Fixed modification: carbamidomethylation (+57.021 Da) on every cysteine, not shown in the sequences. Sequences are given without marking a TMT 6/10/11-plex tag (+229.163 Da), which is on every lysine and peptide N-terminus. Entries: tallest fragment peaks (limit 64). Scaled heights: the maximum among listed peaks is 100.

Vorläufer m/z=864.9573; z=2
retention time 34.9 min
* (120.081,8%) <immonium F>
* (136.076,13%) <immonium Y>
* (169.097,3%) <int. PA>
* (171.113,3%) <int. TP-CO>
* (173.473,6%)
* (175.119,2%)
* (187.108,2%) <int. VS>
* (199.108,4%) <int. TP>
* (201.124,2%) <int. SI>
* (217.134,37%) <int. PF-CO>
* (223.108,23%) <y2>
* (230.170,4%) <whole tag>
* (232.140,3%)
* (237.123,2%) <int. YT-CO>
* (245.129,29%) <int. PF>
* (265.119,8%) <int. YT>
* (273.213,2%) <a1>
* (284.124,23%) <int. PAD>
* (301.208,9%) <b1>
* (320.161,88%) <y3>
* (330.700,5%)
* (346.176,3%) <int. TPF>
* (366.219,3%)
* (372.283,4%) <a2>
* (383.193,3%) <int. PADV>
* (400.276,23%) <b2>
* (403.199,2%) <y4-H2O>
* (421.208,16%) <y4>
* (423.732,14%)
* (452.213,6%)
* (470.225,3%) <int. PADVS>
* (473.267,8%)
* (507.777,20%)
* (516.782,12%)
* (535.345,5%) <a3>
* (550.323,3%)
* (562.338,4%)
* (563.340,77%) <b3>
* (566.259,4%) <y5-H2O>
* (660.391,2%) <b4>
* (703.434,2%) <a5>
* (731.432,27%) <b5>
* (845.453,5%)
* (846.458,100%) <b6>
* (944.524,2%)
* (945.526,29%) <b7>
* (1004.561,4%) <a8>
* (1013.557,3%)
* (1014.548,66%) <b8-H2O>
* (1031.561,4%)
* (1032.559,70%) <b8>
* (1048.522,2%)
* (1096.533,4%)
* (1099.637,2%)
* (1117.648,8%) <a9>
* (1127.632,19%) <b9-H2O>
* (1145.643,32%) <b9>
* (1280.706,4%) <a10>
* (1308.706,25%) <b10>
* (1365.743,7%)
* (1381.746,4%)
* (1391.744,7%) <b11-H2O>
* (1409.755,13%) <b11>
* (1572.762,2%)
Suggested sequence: AVYPADVSIYTPFG - 99%
PTMs: only the fixed ones
Molecular formula: C80[13C]4H122N15[15N]O23
Precursor error: +1.6 ppm
Matched intensity: 87%
Cleavages seen: 12 of 13
Protein's organism: Chlamydomonas reinhardtii
Neutral mass: 1727.900 Da

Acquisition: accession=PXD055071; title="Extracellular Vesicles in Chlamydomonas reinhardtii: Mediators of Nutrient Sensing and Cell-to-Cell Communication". Sampled organism(s): Chlamydomonas reinhardtii. Conditions of this sample: material: extracellular vesicles from culture medium. Proteins were digested with trypsin. MS/MS on Orbitrap Fusion, fragmentation by HCD.